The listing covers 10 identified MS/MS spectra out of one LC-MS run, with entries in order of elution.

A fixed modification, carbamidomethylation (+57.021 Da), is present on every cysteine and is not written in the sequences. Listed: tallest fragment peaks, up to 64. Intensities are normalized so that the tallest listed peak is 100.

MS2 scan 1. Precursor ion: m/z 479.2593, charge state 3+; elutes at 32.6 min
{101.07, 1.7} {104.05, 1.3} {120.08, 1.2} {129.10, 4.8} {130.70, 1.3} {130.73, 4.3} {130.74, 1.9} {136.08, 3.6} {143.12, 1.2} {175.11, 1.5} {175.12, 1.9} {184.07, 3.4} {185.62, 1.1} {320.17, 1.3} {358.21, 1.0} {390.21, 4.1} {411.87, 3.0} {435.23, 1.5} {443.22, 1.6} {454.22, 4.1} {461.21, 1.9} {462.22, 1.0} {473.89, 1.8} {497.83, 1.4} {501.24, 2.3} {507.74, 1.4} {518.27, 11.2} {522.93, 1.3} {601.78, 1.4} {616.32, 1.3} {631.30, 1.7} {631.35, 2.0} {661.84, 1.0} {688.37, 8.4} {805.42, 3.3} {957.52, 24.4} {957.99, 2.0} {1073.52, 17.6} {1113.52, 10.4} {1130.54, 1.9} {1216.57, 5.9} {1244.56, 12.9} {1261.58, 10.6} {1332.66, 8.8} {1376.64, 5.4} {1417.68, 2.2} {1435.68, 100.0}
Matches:
1. IKASYGQGLQQSR - 90%
Molecular formula: C61H102N20O20
Share of listed intensity explained: 14%
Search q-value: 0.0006
From protein: Laminin subunit alpha-1 (LAMA1, P25391)
Measured neutral mass: 1434.756 Da
Annotation:
* 175.12 = y1
* 390.21 = y3
* 518.27 = y4
* 631.35 = y5
* 688.37 = y6
* 661.84 = y12++
* 805.42 = b8
* 501.24 = y4-NH3
* 101.07 = immonium Q
* 136.08 = immonium Y

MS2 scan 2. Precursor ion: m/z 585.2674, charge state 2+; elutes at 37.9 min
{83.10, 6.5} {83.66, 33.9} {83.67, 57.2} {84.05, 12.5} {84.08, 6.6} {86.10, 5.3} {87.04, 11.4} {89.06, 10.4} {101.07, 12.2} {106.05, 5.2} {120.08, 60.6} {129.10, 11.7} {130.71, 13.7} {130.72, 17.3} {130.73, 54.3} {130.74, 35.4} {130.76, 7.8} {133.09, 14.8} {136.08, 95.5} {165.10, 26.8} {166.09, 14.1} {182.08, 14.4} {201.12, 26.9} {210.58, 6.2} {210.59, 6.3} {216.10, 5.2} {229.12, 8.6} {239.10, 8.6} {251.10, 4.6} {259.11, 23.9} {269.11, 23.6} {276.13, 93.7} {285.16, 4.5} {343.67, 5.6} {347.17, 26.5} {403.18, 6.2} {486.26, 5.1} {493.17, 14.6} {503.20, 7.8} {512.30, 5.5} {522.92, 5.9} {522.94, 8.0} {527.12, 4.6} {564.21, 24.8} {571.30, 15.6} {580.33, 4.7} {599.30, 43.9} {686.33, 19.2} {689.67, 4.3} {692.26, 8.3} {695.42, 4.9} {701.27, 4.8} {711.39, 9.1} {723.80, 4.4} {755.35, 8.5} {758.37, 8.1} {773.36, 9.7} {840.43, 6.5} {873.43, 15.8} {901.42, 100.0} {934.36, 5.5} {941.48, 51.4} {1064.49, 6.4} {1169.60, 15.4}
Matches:
1. MRDPVSSQYS - 99%
Molecular formula: C48H76N14O18S
Share of listed intensity explained: 32%
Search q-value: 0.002
From protein: Protein AF1q (MLLT11, Q13015)
Measured neutral mass: 1168.520 Da
Annotation:
* 106.05 = y1
* 269.11 = y2
* 403.18 = b3
* 599.30 = b5
* 686.33 = b6
* 343.67 = b6++
* 773.36 = b7
* 901.42 = b8
* 1064.49 = b9
* 251.10 = y2-H2O
* 755.35 = b7-H2O
* 571.30 = a5
* 873.43 = a8
* 84.05 = immonium Q-NH3
* 101.07 = immonium Q
* 136.08 = immonium Y

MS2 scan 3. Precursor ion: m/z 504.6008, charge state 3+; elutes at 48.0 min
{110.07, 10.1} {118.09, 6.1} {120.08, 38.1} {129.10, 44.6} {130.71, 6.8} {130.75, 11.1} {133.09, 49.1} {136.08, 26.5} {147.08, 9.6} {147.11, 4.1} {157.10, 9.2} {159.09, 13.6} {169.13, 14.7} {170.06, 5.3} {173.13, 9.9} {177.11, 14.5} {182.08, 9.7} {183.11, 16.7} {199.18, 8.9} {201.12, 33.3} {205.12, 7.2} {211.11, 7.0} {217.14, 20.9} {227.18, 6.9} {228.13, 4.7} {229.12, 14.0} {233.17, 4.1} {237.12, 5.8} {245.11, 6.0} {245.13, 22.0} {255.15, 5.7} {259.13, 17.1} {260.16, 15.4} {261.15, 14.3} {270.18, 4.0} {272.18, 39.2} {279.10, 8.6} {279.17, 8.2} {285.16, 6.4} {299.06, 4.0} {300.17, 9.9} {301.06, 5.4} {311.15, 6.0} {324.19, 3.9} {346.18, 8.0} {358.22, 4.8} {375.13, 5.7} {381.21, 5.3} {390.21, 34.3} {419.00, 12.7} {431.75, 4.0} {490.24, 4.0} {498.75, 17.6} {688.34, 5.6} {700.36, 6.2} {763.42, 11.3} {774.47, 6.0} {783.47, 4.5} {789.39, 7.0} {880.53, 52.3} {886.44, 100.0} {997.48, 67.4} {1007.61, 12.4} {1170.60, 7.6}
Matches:
1. EVLGVQPTAHEGFK - 90%
Molecular formula: C68H106N18O21
Share of listed intensity explained: 39%
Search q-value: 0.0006
From protein: UDP-GlcNAc:betaGal beta-1,3-N-acetylglucosaminyltransferase 7 (B3GNT7, Q8NFL0)
Measured neutral mass: 1510.781 Da
Annotation:
* 147.11 = y1
* 688.34 = y6
* 789.39 = y7
* 886.44 = y8
* 1170.60 = y11
* 229.12 = b2
* 129.10 = y1-H2O
* 997.48 = y9-NH3
* 498.75 = y9-H2O++
* 211.11 = b2-H2O
* 324.19 = b3-H2O
* 381.21 = b4-H2O
* 201.12 = a2
* 270.18 = VLG internal
* 285.16 = GVQ internal
* 110.07 = immonium H
* 120.08 = immonium F

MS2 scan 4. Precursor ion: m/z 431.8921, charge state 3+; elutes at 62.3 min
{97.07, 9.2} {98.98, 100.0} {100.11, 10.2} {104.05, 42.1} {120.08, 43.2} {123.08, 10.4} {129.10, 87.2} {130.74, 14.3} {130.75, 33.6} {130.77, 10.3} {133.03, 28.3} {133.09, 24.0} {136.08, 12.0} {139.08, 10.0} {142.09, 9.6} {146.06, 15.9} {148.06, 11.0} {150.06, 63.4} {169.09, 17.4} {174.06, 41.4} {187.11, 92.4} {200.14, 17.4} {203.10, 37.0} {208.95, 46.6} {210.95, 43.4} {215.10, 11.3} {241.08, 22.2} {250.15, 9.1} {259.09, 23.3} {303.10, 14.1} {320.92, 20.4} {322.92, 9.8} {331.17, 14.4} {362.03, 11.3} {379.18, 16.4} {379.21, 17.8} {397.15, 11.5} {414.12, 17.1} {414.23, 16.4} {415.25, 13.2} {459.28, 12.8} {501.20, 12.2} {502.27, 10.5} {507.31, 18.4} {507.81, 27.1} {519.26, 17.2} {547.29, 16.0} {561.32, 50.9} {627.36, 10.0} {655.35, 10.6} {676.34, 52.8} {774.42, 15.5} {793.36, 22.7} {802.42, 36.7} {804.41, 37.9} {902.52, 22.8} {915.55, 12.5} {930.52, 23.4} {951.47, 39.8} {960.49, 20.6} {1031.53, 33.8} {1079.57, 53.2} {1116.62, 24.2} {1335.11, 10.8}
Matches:
1. DVKFGADARALM - 99%
Molecular formula: C56H92N16O17S
Share of listed intensity explained: 34%
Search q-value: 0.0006
From protein: 60 kDa heat shock protein, mitochondrial (HSPD1, P10809)
Measured neutral mass: 1292.654 Da
Annotation:
* 150.06 = y1
* 561.32 = y5
* 676.34 = y6
* 804.41 = y8
* 951.47 = y9
* 1079.57 = y10
* 215.10 = b2
* 547.29 = b5
* 960.49 = b9
* 1031.53 = b10
* 187.11 = a2
* 104.05 = immonium M
* 120.08 = immonium F

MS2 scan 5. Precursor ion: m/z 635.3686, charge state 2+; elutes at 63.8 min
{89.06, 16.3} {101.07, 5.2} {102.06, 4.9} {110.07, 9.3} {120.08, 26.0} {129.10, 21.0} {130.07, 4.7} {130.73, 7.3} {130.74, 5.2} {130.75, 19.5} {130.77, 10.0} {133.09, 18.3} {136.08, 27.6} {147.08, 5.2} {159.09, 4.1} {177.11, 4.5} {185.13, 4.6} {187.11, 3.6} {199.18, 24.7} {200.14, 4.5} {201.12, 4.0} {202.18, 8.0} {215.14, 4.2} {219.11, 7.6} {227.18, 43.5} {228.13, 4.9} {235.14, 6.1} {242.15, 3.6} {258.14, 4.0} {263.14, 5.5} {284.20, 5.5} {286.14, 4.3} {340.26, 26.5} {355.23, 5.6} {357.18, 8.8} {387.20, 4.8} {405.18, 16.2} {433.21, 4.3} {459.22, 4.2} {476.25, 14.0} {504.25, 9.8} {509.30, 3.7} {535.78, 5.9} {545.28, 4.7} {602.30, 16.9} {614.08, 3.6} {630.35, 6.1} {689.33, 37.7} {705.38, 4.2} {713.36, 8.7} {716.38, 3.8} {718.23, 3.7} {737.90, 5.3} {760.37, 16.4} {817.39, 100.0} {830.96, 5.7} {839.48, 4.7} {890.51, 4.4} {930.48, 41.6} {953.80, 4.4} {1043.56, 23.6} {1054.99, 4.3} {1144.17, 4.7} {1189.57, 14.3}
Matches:
1. LLLLGASGGGGGARA - 99%
Molecular formula: C54H96N18O17
Share of listed intensity explained: 47%
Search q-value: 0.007
From protein: Insulin-like growth factor-binding protein 2 (IGFBP2, P18065)
Measured neutral mass: 1268.723 Da
Annotation:
* 545.28 = y7
* 602.30 = y8
* 689.33 = y9
* 760.37 = y10
* 817.39 = y11
* 930.48 = y12
* 1043.56 = y13
* 227.18 = b2
* 340.26 = b3
* 199.18 = a2
* 242.15 = LGA internal
* 284.20 = LLG internal
* 355.23 = LLGA internal

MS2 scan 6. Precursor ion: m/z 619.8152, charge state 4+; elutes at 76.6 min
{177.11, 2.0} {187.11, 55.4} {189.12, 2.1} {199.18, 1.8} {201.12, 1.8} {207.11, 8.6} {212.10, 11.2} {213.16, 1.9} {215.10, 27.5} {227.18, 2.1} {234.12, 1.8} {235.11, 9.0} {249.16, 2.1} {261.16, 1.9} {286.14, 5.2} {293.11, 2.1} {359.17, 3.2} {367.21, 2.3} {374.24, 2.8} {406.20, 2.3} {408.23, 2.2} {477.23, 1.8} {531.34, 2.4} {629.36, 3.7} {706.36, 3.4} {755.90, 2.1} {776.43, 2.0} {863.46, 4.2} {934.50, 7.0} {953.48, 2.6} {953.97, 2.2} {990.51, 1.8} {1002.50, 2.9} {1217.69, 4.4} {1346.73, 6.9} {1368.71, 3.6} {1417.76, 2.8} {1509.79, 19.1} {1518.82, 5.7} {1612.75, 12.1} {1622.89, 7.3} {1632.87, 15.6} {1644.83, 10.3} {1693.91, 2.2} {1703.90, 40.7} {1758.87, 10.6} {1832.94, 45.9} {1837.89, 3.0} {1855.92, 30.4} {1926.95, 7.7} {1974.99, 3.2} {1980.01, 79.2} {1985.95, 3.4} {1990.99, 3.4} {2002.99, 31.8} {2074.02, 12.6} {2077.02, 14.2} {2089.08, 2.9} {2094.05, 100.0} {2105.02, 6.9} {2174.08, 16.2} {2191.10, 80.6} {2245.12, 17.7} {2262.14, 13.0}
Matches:
1. DVAPNFEANTTVGRIRFHDFLG - 90%
Molecular formula: C111H166N32O33
Share of listed intensity explained: 68%
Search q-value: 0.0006
From protein: Peroxiredoxin-6 (PRDX6, P30041)
Measured neutral mass: 2475.232 Da
Annotation:
* 189.12 = y2
* 1417.76 = y12
* 1518.82 = y13
* 1632.87 = y14
* 1703.90 = y15
* 1832.94 = y16
* 1980.01 = y17
* 990.51 = y17++
* 2094.05 = y18
* 2191.10 = y19
* 2262.14 = y20
* 215.10 = b2
* 286.14 = b3
* 359.17 = y6-H2O++
* 2077.02 = y18-NH3
* 2174.08 = y19-NH3
* 2245.12 = y20-NH3
* 187.11 = a2
* 201.12 = TV internal
* 212.10 = PN internal
* 261.16 = FL internal
Probable co-eluting peptide: YAIYELAVASFPKKQE, charge 3, m/z 619.67; its peaks: b2 235.11, y5 629.36, y6 776.43, y7 863.46, y8 934.50, y11 1217.69, y12 1346.73, y13 1509.79, y14 1622.89, y15 1693.91

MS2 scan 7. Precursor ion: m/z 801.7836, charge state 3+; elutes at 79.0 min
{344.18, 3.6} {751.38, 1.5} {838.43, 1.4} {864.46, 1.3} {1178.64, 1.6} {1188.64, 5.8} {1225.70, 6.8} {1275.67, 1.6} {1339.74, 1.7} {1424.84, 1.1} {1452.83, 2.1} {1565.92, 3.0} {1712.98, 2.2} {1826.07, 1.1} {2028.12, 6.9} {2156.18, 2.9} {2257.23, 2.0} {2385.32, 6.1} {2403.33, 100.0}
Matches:
1. VRRQATTIIADNIIFLSDQTK - 90%
Molecular formula: C105H179N31O33
Share of listed intensity explained: 87%
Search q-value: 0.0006
From protein: Single-stranded DNA-binding protein, mitochondrial (SSBP1, Q04837)
Measured neutral mass: 2402.329 Da
Annotation:
* 838.43 = y7
* 1178.64 = y10
* 1225.70 = b11
* 1339.74 = b12
* 1452.83 = b13
* 1565.92 = b14
* 1712.98 = b15
* 1826.07 = b16
* 2028.12 = b18
* 2156.18 = b19
* 2257.23 = b20
* 1424.84 = a13
* 2403.33 = precursor

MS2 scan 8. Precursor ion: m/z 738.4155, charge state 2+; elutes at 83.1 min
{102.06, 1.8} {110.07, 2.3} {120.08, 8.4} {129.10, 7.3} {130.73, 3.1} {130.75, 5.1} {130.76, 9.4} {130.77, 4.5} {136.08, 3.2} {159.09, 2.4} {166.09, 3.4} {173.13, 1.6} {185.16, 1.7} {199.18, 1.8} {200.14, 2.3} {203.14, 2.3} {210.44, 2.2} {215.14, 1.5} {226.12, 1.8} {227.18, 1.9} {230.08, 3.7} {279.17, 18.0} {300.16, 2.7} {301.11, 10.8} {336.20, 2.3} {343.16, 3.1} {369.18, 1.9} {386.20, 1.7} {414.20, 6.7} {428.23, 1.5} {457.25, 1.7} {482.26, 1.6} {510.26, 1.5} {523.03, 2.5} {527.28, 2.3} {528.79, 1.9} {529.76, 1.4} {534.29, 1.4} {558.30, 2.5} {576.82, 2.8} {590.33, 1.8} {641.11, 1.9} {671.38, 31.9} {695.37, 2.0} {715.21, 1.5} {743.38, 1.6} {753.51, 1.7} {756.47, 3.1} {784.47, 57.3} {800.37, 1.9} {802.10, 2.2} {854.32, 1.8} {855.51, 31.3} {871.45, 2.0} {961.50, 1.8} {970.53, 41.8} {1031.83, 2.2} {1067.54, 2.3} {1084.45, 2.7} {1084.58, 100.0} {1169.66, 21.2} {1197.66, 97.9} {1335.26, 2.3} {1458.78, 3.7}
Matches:
1. RQATTIIADNIIF - 99%
Molecular formula: C66H110N18O20
Share of listed intensity explained: 82%
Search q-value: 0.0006
From protein: Single-stranded DNA-binding protein, mitochondrial (SSBP1, Q04837)
Measured neutral mass: 1474.816 Da
Annotation:
* 166.09 = y1
* 279.17 = y2
* 457.25 = b4
* 558.30 = b5
* 671.38 = b6
* 336.20 = b6++
* 784.47 = b7
* 855.51 = b8
* 970.53 = b9
* 1084.58 = b10
* 1197.66 = b11
* 1067.54 = b10-NH3
* 590.33 = b11-H2O++
* 756.47 = a7
* 1169.66 = a11
* 199.18 = II-CO internal
* 215.14 = TI internal
* 227.18 = II internal
* 230.08 = DN internal
* 300.16 = IAD internal
* 301.11 = ADN internal
* 343.16 = DNI internal
* 414.20 = IADN internal
* 120.08 = immonium F

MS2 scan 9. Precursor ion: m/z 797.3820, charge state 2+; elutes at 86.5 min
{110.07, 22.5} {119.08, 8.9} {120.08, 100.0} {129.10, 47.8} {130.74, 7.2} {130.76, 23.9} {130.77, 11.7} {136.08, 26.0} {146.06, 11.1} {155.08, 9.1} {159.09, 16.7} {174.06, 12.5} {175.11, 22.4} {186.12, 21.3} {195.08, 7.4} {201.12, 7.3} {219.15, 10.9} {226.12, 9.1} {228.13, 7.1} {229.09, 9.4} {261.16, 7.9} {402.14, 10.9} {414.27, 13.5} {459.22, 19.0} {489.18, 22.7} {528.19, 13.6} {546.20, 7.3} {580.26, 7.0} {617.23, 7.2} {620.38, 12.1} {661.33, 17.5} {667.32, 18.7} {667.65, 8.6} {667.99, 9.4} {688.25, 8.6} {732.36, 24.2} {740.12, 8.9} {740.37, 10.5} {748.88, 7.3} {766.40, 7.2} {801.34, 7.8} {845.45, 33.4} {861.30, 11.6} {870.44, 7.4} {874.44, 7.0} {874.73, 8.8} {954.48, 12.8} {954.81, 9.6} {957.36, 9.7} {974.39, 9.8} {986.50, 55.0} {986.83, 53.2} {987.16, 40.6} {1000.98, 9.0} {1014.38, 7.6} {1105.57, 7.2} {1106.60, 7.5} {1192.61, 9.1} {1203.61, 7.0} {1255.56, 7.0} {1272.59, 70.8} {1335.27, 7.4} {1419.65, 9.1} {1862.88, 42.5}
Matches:
1. [Acetyl]-MNNSGADEIGKLFVG - 99%
Molecular formula: C68H108N18O24S
Share of listed intensity explained: 33%
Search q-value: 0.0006
From protein: DAZ-associated protein 1 (DAZAP1, Q96EP5)
Measured neutral mass: 1592.749 Da
Annotation:
* 175.11 = y2
* 620.38 = y6
* 1192.61 = y12
* 174.06 = b1
* 402.14 = b3
* 489.18 = b4
* 546.20 = b5
* 617.23 = b6
* 861.30 = b8
* 974.39 = b9
* 580.26 = b11++
* 1272.59 = b12
* 1419.65 = b13
* 528.19 = b5-H2O
* 957.36 = b9-NH3
* 1014.38 = b10-NH3
* 1255.56 = b12-NH3
* 146.06 = a1
* 120.08 = immonium F

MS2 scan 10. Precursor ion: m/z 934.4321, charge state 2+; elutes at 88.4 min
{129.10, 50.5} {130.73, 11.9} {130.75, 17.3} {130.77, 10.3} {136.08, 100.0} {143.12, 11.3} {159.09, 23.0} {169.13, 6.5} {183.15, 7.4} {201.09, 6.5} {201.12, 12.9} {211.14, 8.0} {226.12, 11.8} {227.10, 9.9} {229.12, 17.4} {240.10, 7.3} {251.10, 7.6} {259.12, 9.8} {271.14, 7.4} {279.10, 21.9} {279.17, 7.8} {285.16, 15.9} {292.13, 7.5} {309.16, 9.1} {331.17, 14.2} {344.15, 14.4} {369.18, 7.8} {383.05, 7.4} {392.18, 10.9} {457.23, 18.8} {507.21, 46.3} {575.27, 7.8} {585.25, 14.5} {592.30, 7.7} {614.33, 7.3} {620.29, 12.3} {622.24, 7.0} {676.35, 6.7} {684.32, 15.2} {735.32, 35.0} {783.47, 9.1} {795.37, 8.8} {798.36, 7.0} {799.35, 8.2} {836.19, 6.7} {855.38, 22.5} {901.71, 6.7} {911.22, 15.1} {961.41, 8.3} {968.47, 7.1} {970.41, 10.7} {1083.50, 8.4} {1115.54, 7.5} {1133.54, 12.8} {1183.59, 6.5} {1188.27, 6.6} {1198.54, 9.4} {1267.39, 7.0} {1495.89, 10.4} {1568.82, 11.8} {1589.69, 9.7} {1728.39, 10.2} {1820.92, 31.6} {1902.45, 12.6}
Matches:
1. YDIDLDPETEQVNGLF - 90%
Molecular formula: C83H122N18O31
Share of listed intensity explained: 42%
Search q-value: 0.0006
From protein: C-1-tetrahydrofolate synthase, cytoplasmic (MTHFD1, P11586)
Measured neutral mass: 1866.850 Da
Annotation:
* 279.17 = y2
* 1133.54 = y10
* 279.10 = b2
* 392.18 = b3
* 507.21 = b4
* 620.29 = b5
* 735.32 = b6
* 961.41 = b8
* 1589.69 = b14
* 1115.54 = y10-H2O
* 251.10 = a2
* 592.30 = a5
* 271.14 = VNG internal
* 285.16 = NGL internal
* 344.15 = DID internal
* 457.23 = DIDL internal
* 585.25 = PETEQ internal
* 684.32 = PETEQV internal
* 136.08 = immonium Y

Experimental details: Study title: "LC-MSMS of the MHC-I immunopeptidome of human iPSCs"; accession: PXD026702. Biological source: Homo sapiens. Cell pellets lysed in detergent buffer, MHC-I complexes immunoprecipitated with W6/32 beads, acid-eluted, peptides desalted on C18 stage tips; nanoLC C18 (56 or 106 min gradient) on Q Exactive HF, positive mode, top-20 DDA. Recorded for this sample: strain: Fibro-iPSC; material: cells; treatment: untreated; extract: MHC class I immunoprecipitation (W6/32). Enzyme: none (no digestion step). Instrument | Q Exactive HF.